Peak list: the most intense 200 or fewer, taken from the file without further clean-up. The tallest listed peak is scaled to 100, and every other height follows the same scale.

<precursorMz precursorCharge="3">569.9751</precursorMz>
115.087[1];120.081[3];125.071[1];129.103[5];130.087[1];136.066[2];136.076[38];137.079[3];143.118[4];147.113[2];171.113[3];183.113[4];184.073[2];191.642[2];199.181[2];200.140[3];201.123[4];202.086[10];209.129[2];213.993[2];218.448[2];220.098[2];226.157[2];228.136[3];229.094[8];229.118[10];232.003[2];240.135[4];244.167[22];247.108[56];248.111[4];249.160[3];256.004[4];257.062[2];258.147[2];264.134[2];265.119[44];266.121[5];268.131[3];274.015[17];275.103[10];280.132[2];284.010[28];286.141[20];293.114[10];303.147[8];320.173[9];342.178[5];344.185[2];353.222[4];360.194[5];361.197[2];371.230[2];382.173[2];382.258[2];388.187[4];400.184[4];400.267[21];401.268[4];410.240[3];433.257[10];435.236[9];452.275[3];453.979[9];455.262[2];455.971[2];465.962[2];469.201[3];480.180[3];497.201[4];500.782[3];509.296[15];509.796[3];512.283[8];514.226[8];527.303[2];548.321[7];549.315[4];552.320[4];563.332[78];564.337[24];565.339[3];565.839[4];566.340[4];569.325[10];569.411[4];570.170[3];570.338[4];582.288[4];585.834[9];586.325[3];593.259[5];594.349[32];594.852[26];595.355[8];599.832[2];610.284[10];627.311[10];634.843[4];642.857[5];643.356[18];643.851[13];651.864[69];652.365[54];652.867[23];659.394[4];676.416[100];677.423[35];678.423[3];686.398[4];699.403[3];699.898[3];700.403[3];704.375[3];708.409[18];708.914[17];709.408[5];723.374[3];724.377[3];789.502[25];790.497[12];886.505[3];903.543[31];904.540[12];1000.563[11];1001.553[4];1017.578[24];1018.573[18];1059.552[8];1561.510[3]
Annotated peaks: y1-H2O 129.103 | y1-NH3 130.087 | Imm-Y 136.076 | Imm-Y iso1 137.079 | int(GL-CO) 143.118 | y1 147.113 | int(GL) 171.113 | int(LN-CO) 200.140 | int(ID-CO) 201.123 | y2-H2O 226.157 | int(LN) 228.136 | int(NN) 229.094 | int(ID) 229.118 | y2 244.167 | a2 265.119 | a2 iso1 266.121 | b2-H2O 275.103 | int(IDG) 286.141 | b2 293.114 | int(YR) 320.173 | int(LNN) 342.178 | y3-H2O 382.258 | b3-H2O 388.187 | int(DGLN) 400.184 | y3 400.267 | y3 iso1 401.268 | int(IYR) 433.257 | y7++ 452.275 | int(LNNL) 455.262 | y8-NH3++ 500.782 | y8++ 509.296 | y8++ iso1 509.796 | y4 563.332 | y4 iso1 564.337 | y4 iso2 565.339 | y9++ 565.839 | y9++ iso1 566.340 | y10-NH3++ 585.834 | y10++ 594.349 | y10++ iso1 594.852 | y10++ iso2 595.355 | y11-H2O++ 642.857 | y11-NH3++ 643.356 | y11++ 651.864 | y11++ iso1 652.365 | y11++ iso2 652.867 | y5-NH3 659.394 | y5 676.416 | y5 iso1 677.423 | y5 iso2 678.423 | y12-H2O++ 699.403 | y12-H2O++ iso1 699.898 | y12-H2O++ iso2 700.403 | y12++ 708.409 | y12++ iso1 708.914 | y6 789.502 | y7 903.543 | y7 iso1 904.540 | y8-NH3 1000.563 | y8 1017.578 | y8 iso1 1018.573
Top candidate: Q(deam)YIDGLNNLIYRPK
ID confidence: 0.99
Modifications: deamidation on Q1 | Molecular formula: C78H122N20O23 | Calculated mass: 1706.8992 Da | Precursor error: +2.5 ppm | Backbone bonds with an ion: 12 of 13 | Neutral mass: 1706.903 Da | Residues the ladder does not order: Q1-Y2

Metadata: The sample was obtained from Homo sapiens. Proteins were subjected to digestion with trypsin. Which fragmentation method? HCD.